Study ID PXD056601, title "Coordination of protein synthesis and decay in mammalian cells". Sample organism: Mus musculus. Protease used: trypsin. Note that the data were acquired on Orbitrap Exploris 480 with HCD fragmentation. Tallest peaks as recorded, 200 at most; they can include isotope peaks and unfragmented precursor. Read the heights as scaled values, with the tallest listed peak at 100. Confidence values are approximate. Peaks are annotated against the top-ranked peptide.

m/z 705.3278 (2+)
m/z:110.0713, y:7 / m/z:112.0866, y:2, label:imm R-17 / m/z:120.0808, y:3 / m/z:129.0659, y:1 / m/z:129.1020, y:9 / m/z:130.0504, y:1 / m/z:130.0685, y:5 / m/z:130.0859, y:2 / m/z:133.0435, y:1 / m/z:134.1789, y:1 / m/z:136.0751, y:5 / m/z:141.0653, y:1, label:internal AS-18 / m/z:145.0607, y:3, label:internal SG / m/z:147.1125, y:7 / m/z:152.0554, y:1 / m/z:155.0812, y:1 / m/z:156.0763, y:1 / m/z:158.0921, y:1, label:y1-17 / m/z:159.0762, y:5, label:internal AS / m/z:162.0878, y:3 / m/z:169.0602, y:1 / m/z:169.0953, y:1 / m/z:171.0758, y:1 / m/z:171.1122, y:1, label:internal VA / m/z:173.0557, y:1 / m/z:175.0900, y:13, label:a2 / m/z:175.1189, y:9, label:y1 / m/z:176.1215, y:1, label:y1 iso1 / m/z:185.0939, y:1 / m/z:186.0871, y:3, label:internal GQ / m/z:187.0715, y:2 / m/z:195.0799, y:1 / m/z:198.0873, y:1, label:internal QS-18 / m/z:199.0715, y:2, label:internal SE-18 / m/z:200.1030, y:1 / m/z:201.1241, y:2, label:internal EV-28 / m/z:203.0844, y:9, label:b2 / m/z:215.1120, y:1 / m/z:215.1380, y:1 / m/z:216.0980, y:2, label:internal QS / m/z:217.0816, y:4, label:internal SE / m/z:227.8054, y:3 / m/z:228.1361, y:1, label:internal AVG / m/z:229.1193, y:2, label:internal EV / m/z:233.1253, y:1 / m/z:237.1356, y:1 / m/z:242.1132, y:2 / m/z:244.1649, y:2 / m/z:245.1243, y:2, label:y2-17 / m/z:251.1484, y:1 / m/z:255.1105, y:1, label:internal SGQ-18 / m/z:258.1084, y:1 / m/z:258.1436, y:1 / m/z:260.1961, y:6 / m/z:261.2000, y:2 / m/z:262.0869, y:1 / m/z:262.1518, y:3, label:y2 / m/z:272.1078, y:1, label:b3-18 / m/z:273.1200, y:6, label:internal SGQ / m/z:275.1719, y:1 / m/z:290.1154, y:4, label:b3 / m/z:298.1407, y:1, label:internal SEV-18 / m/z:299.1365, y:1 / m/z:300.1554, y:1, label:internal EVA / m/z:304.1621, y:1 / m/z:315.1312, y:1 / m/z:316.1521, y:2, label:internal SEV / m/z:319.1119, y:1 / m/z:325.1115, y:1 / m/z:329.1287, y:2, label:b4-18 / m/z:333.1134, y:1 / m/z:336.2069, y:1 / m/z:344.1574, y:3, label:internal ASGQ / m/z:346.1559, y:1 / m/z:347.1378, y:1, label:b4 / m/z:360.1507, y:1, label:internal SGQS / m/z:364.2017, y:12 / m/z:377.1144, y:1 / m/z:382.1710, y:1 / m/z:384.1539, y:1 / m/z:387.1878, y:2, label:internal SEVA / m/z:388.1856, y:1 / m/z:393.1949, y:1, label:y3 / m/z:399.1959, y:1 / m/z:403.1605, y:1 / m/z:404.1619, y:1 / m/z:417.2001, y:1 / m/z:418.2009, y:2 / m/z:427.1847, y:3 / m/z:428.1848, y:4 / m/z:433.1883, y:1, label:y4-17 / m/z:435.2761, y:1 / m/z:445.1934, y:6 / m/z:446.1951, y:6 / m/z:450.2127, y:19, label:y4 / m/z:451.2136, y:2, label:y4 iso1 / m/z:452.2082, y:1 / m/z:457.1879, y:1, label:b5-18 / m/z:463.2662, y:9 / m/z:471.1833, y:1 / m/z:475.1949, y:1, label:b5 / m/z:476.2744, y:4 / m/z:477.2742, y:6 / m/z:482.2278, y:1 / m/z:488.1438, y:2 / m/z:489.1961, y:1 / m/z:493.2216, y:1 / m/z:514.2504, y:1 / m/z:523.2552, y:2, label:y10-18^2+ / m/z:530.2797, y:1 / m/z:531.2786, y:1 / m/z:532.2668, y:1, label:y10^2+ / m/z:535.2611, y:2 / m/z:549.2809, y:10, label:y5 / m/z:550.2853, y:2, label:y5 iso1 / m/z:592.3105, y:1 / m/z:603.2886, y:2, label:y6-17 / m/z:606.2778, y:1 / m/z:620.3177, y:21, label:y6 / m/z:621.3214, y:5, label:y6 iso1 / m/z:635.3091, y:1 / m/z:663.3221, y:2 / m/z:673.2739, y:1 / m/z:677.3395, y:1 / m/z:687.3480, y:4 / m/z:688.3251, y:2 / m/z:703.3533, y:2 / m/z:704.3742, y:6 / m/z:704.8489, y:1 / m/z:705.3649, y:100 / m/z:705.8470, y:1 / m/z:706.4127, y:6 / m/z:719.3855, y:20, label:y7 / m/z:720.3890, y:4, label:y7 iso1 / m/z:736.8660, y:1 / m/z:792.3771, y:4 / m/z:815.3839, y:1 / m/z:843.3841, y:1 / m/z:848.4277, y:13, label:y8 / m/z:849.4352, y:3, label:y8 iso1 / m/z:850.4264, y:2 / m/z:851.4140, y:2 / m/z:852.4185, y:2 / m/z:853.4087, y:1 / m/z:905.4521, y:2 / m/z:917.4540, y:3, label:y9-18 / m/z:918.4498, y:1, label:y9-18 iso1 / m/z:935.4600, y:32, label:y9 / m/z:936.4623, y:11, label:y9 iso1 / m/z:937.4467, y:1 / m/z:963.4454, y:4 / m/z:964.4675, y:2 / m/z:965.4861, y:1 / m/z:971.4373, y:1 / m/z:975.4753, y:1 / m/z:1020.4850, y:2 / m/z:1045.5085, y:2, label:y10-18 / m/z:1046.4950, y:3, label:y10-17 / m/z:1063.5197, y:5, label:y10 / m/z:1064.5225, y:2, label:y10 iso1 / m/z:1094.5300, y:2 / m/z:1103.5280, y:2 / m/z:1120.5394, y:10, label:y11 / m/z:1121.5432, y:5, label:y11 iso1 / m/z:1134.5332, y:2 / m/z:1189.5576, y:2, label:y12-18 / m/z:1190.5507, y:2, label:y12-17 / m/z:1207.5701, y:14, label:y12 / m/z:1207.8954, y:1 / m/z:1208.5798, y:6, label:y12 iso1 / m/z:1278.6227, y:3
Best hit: MASGQSEVAVGMSR
Estimated confidence: very strong
Mods: none
Calculated monoisotopic mass: 1408.6439 Da
Source protein: Exopolyphosphatase PRUNE1 (Prune1, Q8BIW1)
Protein's organism: Mus musculus
Measured neutral mass: 1408.641 Da